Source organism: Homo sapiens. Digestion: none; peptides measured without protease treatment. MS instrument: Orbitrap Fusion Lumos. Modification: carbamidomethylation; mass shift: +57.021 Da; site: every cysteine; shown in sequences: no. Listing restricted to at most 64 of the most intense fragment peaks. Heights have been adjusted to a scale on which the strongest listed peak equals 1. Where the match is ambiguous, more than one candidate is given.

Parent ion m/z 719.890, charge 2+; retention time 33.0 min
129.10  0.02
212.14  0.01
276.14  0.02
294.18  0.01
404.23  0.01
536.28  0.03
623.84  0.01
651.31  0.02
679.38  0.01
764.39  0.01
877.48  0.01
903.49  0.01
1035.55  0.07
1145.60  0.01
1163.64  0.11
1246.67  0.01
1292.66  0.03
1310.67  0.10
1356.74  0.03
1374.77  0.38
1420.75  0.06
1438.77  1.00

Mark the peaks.
294.18 (y2); 536.28 (y4); 651.31 (y5); 764.39 (y6); 877.48 (y7); 1035.55 (y9); 1163.64 (y10); 1310.67 (y11); 276.14 (b2); 404.23 (b3); 903.49 (b8); 1145.60 (b10); 1292.66 (b11); 129.10 (y1-18); 1246.67 (y11-64); 212.14 (b2-64); 1438.77 (precursor)

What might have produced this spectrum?
KM[Oxidation]KGTLIDNQFK
Match confidence: near certain, 99%

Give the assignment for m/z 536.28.
The ion y4 accounts for m/z 536.28: the last 4 residues (NQFK), charge 1+.

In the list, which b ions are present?
b2, b3, b8, b10 and b11.

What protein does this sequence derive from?
STING ER exit protein (STEEP1, Q9H5V9), residues 211 to 222.